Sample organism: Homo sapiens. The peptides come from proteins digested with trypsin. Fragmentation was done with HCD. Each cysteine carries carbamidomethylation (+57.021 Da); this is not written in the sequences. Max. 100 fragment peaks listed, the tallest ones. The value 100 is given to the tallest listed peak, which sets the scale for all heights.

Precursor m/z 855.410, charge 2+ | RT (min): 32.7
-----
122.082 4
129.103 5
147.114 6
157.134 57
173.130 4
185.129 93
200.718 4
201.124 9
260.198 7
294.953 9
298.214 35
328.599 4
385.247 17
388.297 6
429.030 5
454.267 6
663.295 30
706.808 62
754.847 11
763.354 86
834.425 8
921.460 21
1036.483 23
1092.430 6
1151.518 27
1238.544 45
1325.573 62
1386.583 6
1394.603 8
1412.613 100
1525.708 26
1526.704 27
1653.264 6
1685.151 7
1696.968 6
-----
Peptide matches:
- AIISSSDDSSDEDKLK (high, 99%)
Formula: C69H116N18O32 | Explained intensity: 93% | From protein: RNA polymerase-associated protein CTR9 homolog (CTR9, Q6PD62) | Neutral mass: 1708.805 Da | Order taken from the database: A1-I2, S10-D13
Fragment annotation: 129.103 is y1-H2O, 147.114 is y1, 157.134 is a2, 173.130 is IS-CO internal, 185.129 is b2, 201.124 is IS internal, 260.198 is y2, 298.214 is b3, 385.247 is b4, 388.297 is y3, 454.267 is b5-H2O, 663.295 is y12++, 706.808 is y13++, 754.847 is y14-NH3++, 763.354 is y14++, 834.425 is y7, 921.460 is y8, 1036.483 is y9, 1151.518 is y10, 1238.544 is y11, 1325.573 is y12, 1394.603 is y13-H2O, 1412.613 is y13, 1525.708 is y14, 1526.704 is y14 isotope